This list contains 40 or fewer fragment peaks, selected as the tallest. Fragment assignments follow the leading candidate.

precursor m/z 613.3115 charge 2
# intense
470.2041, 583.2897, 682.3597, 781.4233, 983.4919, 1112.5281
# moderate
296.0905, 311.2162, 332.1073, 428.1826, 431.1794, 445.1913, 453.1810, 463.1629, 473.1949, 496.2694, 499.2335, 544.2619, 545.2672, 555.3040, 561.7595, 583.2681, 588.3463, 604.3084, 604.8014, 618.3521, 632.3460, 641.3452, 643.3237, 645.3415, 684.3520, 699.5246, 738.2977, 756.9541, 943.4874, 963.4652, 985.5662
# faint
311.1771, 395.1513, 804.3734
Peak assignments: 470.2041 (y3), 583.2897 (y4), 682.3597 (y5), 781.4233 (y6), 983.4919 (y8), 1112.5281 (y9), 445.1913 (b4), 544.2619 (b5), 643.3237 (b6), 453.1810 (y3-NH3), 604.3084 (p-H2O++), 604.8014 (p-NH3++), 332.1073 (ESD internal), 431.1794 (ESDV internal)
Assignment: LESDVVIC[Carbamidomethyl]YK, 99%
PTMs: carbamidomethylation on C8; Molecular formula: C54H88N12O18S; Precursor mass error: +2.0 ppm; Explained intensity: 63%; Bonds covered: 6 of 9; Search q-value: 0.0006; Termini: one end was not made by the enzyme; Order not shown by the fragments: S3-D4, C8-K10

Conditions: The biological material was derived from Flavobacterium johnsoniae. Sample details: medium: CYE medium. The protein sample was treated with trypsin for digestion. The measurements were made on timsTOF Pro.